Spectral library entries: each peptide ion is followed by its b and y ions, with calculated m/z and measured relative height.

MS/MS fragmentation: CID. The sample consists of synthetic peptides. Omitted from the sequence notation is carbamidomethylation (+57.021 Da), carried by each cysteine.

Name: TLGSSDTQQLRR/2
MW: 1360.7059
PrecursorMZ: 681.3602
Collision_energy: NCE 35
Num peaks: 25
215.139 3 b2
272.160 3 b3
331.220 2 y2
359.193 3 b4
401.238 100 y6++
444.304 3 y3
446.225 2 b5
458.752 7 y7++
502.268 6 y8++
545.784 3 y9++
561.251 12 b6
572.363 5 y4
574.294 24 y10++
594.304 2 b11++
630.836 6 y11++
662.299 2 b7
700.421 2 y5
790.358 4 b8
801.469 29 y6
916.496 2 y7
918.416 1 b9
1003.528 1 y8
1031.500 1 b10
1090.560 1 y9
1187.601 14 b11

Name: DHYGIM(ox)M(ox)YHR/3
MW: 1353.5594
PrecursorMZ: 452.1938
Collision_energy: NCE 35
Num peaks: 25
156.593 1 y2++
175.119 6 y1
237.093 1 b4++
238.124 1 y3++
253.093 37 b2
312.178 17 y2
367.152 7 b6++
385.160 16 y5++
416.156 11 b3
440.670 50 b7++
441.702 4 y6++
470.212 27 y7++
473.178 2 b4
475.241 12 y3
551.744 100 y8++
586.262 14 b5
590.731 6 b9++
620.273 1 y9++
622.277 12 y4
733.297 3 b6
769.312 2 y5
880.333 1 b7
882.396 1 y6
939.418 1 y7
1043.396 1 b8

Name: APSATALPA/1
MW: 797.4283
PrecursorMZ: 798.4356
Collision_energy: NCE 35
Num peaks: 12
256.129 1 b3
300.192 1 y3
327.166 1 b4
371.229 1 y4
428.214 6 b5
472.277 1 y5
499.251 11 b6
543.314 1 y6
612.335 100 b7
630.346 1 y7
709.388 10 b8
727.398 1 y8

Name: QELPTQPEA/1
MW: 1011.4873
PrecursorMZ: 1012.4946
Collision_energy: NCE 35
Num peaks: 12
316.150 6 y3
371.193 5 b3
444.209 3 y4
468.245 1 b4
545.257 1 y5
569.293 5 b5
642.309 89 y6
697.352 100 b6
755.393 34 y7
794.404 1 b7
884.436 1 y8
923.447 14 b8

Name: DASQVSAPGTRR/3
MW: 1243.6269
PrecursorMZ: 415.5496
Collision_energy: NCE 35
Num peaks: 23
166.114 1 y2++
175.119 1 y1
187.071 11 b2
245.148 1 y4++
274.103 2 b3
293.675 5 y5++
329.193 13 y6++
331.220 1 y2
372.709 40 y7++
402.162 3 b4
422.243 19 y8++
486.273 16 y9++
489.289 1 y4
501.230 15 b5
529.789 100 y10++
535.765 1 b11++
565.307 3 y11++
586.342 1 y5
588.262 2 b6
657.379 1 y6
659.299 1 b7
744.411 1 y7
914.421 1 b10

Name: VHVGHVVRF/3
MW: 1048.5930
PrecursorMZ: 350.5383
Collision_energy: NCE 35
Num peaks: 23
119.071 1 b2++
166.086 8 y1
197.116 1 b4++
211.132 1 y3++
237.135 35 b2
260.666 10 y4++
265.645 22 b5++
315.180 6 b6++
322.187 6 y2
329.195 19 y5++
336.203 5 b3
357.706 10 y6++
393.224 3 b4
407.240 100 y7++
421.256 27 y3
442.764 2 b8++
475.770 32 y8++
520.324 18 y4
530.283 15 b5
629.352 1 b6
657.383 1 y5
714.405 3 y6
813.473 1 y7

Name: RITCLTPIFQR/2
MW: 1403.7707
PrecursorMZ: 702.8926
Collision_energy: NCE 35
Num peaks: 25
270.192 4 b2
303.178 6 y2
371.240 5 b3
373.205 7 b6++
381.219 1 y6++
421.731 4 b7++
450.246 13 y3
478.273 1 b8++
531.271 9 b4
551.807 5 b9++
563.330 6 y4
568.300 4 y9++
624.842 3 y10++
644.355 34 b5
660.383 61 y5
745.403 77 b6
761.430 31 y6
842.455 2 b7
874.515 21 y7
955.539 100 b8
1034.545 18 y8
1102.608 52 b9
1135.593 51 y9
1230.666 56 b10
1248.677 59 y10

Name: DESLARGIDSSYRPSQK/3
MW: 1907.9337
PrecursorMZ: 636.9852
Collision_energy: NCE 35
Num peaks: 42
230.132 1 y4++
245.077 9 b2
275.171 1 y2
308.182 1 y5++
332.109 3 b3
362.203 1 y3
365.180 1 b7++
389.714 3 y6++
421.722 1 b8++
433.230 3 y7++
445.193 1 b4
459.256 12 y4
476.746 100 y8++
479.235 1 b9++
516.230 1 b5
522.751 1 b10++
534.259 5 y9++
566.267 1 b11++
590.801 2 y10++
615.357 8 y5
619.312 12 y11++
672.331 3 b6
697.363 4 y12++
725.850 24 b13++
729.353 4 b7
732.881 8 y13++
774.376 4 b14++
778.421 9 y6
789.423 15 y14++
817.892 13 b15++
832.939 72 y15++
842.437 10 b8
865.453 5 y7
881.921 72 b16++
897.461 2 y16++
952.485 7 y8
957.464 57 b9
1044.496 2 b10
1067.512 3 y9
1131.528 1 b11
1237.617 1 y11
1294.591 1 b12

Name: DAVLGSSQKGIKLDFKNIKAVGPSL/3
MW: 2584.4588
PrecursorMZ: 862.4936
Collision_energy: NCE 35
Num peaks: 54
286.140 11 b3
316.187 7 y3
336.208 1 y7++
373.208 12 y4
399.224 4 b4
456.245 2 b5
472.246 7 b10++
472.277 7 y5
513.819 4 y10++
528.788 1 b11++
543.277 9 b6
543.314 9 y6
587.353 28 y11++
592.835 3 b12++
644.867 2 y12++
649.377 4 b13++
671.409 15 y7
701.409 8 y13++
706.891 31 b14++
758.368 20 b8
765.456 10 y14++
784.493 13 y8
821.998 3 y15++
844.473 54 b16++
850.509 23 y16++
886.463 3 b9
898.536 27 y9
901.494 5 b17++
914.556 10 y17++
943.484 5 b10
958.036 10 b18++
978.586 4 y18++
1022.083 36 b19++
1022.102 36 y19++
1026.631 10 y10
1056.568 13 b11
1057.602 29 b20++
1065.618 20 y20++
1094.128 100 y21++
1107.136 77 b21++
1135.647 36 b22++
1150.670 63 y22++
1173.699 24 y11
1184.663 8 b12
1227.689 3 b24++
1235.723 2 y24++
1288.726 7 y12
1297.747 3 b13
1401.810 2 y13
1412.774 17 b14
1529.905 1 y14
1559.843 1 b15
1687.938 1 b16
1700.010 1 y16

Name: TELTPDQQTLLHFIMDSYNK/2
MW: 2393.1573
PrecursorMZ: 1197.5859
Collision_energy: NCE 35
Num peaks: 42
344.182 1 b3
424.219 1 y3
445.229 6 b4
511.251 25 y4
542.282 5 b5
626.278 10 y5
634.311 2 y10++
657.309 5 b6
689.354 6 b12++
741.376 3 y12++
757.319 21 y6
785.368 4 b7
805.406 2 y13++
819.430 3 b14++
869.435 19 y14++
870.403 20 y7
913.426 4 b8
926.949 11 y15++
942.464 7 b16++
975.475 100 y16++
1014.474 12 b9
1017.471 29 y8
1025.999 34 y17++
1067.512 12 b18++
1082.541 29 y18++
1124.533 17 b19++
1127.558 5 b10
1154.530 92 y9
1240.642 10 b11
1267.614 19 y10
1377.701 21 b12
1380.698 14 y11
1481.746 12 y12
1524.769 25 b13
1609.804 16 y13
1637.853 24 b14
1737.863 13 y14
1768.894 6 b15
1852.890 5 y15
1883.921 34 b16
1949.943 23 y16
1970.953 3 b17

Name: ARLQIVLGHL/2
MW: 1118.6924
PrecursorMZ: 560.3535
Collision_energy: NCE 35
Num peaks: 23
228.146 2 b2
269.161 17 y2
326.182 19 y3
326.213 19 y6++
341.224 1 b6++
341.230 1 b3
390.242 1 y7++
397.766 1 b7++
426.277 1 b8++
439.266 18 y4
469.288 6 b4
494.806 100 b9++
524.835 1 y9++
538.335 12 y5
582.372 13 b5
651.419 3 y6
681.441 36 b6
779.477 1 y7
794.525 51 b7
851.546 77 b8
892.561 3 y8
988.605 2 b9
1048.663 1 y9

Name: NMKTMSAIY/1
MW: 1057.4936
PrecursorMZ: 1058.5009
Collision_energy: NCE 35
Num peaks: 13
295.165 1 y2
366.202 1 y3
374.186 2 b3
453.234 1 y4
475.233 4 b4
584.275 1 y5
606.274 8 b5
685.323 1 y6
693.306 12 b6
764.343 33 b7
813.417 9 y7
877.427 100 b8
944.458 2 y8

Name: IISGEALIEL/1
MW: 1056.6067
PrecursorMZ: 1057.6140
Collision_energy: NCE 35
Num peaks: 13
314.207 1 b3
371.229 1 b4
487.313 1 y4
500.271 1 b5
558.350 1 y5
571.309 12 b6
684.393 28 b7
687.392 1 y6
744.414 1 y7
797.477 29 b8
831.446 3 y8
926.519 69 b9
944.530 100 y9

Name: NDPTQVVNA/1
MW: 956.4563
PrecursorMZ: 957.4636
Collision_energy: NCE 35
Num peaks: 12
303.166 1 y3
327.130 7 b3
402.235 1 y4
428.178 1 b4
530.293 3 y5
556.236 12 b5
631.341 1 y6
655.305 72 b6
728.394 41 y7
754.373 100 b7
843.421 3 y8
868.416 31 b8